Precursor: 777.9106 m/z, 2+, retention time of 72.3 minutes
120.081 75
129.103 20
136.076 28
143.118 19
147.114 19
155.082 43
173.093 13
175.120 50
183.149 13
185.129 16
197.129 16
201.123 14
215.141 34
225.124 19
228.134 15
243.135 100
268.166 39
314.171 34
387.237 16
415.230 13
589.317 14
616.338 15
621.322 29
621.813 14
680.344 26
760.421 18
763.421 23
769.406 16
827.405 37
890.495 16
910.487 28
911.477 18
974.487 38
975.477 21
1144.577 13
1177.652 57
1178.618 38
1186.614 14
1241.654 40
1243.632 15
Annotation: 243.135 = b2+, 120.081 = imm F, 175.120 = y1+, 155.082 = int(PG), 1241.654 = y11+, 268.166 = int(PGL), 974.487 = y8+, 827.405 = y7+, 314.171 = b3+, 215.141 = a2+, 621.322 = y11++, 910.487 = y8-CH4SO+, 680.344 = y6+, 225.124 = b2-H2O+, 185.129 = int(LA), 769.406 = precursor-NH3++, 201.123 = int(SL), 1144.577 = y10+
Possible peptides:
1) [Formyl]-TLAPGLFFSLM[Oxidation]ASR, 80%
2) something unlisted, 20%
Precursor neutral mass: 1553.807 Da

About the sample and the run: The specimen is from Homo sapiens. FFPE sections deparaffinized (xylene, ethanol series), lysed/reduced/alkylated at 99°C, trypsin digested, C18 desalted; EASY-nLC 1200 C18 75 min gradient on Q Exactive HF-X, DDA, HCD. Recorded for this sample: material: kidney biopsy, formalin-fixed paraffin-embedded; clinical group: focal segmental glomerulosclerosis (children). The protease here was trypsin. Method used for fragmentation: HCD.